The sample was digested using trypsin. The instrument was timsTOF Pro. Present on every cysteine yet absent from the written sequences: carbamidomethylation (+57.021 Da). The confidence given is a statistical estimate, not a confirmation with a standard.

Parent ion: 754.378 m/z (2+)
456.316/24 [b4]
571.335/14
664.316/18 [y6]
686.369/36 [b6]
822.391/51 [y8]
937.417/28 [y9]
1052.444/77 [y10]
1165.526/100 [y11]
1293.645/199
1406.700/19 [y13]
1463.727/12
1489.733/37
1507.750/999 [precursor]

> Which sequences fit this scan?
TLKLDDGTTAESTR (confident, 99%)